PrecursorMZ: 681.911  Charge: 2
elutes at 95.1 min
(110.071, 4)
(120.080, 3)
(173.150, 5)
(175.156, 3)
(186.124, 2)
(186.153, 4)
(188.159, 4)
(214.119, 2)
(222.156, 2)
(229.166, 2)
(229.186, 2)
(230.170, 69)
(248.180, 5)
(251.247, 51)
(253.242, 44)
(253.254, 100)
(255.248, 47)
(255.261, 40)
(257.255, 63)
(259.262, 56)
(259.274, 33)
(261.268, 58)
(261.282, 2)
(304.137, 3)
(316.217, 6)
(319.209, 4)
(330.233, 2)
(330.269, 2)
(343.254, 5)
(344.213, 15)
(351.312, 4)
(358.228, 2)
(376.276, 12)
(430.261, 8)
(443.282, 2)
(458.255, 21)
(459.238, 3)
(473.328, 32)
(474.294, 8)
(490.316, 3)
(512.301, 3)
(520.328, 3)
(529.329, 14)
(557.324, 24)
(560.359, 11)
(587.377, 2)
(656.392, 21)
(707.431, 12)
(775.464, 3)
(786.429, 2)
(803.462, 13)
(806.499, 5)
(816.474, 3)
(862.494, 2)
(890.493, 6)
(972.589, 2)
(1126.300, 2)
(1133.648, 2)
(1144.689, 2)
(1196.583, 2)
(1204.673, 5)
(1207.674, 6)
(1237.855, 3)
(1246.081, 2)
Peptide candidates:
1. (tmt)-NNVVFSPK(tmt) (99%)
Backbone bonds with an ion: 7 of 7
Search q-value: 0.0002
Protein match: Poly [ADP-ribose] polymerase (MGAL_10B032600, A0A8B6CYA7)
Neutral mass: 1361.807 Da
Residues whose order the peaks leave open: none
Peak labels:
(110.071, 4) = unknown
(120.080, 3) = F immonium
(173.150, 5) = unknown
(175.156, 3) = unknown
(186.124, 2) = unknown
(186.153, 4) = unknown
(188.159, 4) = unknown
(214.119, 2) = unknown
(222.156, 2) = unknown
(229.166, 2) = unknown
(229.186, 2) = unknown
(230.170, 69) = tag ion
(248.180, 5) = unknown
(251.247, 51) = unknown
(253.242, 44) = unknown
(253.254, 100) = unknown
(255.248, 47) = unknown
(255.261, 40) = unknown
(257.255, 63) = unknown
(259.262, 56) = unknown
(259.274, 33) = unknown
(261.268, 58) = unknown
(261.282, 2) = unknown
(304.137, 3) = unknown
(316.217, 6) = a1
(319.209, 4) = unknown
(330.233, 2) = unknown
(330.269, 2) = unknown
(343.254, 5) = unknown
(344.213, 15) = b1
(351.312, 4) = unknown
(358.228, 2) = unknown
(376.276, 12) = y1
(430.261, 8) = a2
(443.282, 2) = unknown
(458.255, 21) = b2
(459.238, 3) = unknown
(473.328, 32) = y2
(474.294, 8) = unknown
(490.316, 3) = unknown
(512.301, 3) = unknown
(520.328, 3) = unknown
(529.329, 14) = a3
(557.324, 24) = b3
(560.359, 11) = y3
(587.377, 2) = unknown
(656.392, 21) = b4
(707.431, 12) = y4
(775.464, 3) = a5
(786.429, 2) = b5-NH3
(803.462, 13) = b5
(806.499, 5) = y5
(816.474, 3) = unknown
(862.494, 2) = a6
(890.493, 6) = b6
(972.589, 2) = unknown
(1126.300, 2) = unknown
(1133.648, 2) = unknown
(1144.689, 2) = unknown
(1196.583, 2) = unknown
(1204.673, 5) = unknown
(1207.674, 6) = unknown
(1237.855, 3) = unknown
(1246.081, 2) = unknown

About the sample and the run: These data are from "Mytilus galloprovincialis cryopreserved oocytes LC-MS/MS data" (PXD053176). Origin (species): Mytilus galloprovincialis. Sample conditions: material: oocytes; multiplexed conditions: seawater control, DMSO 1.5 M, ethylene glycol 1.5 M, each cryoprotectant with flash freezing or monitored slow freezing; fraction: 7. Proteolysis was carried out with trypsin. The spectra were recorded on LTQ Orbitrap Elite.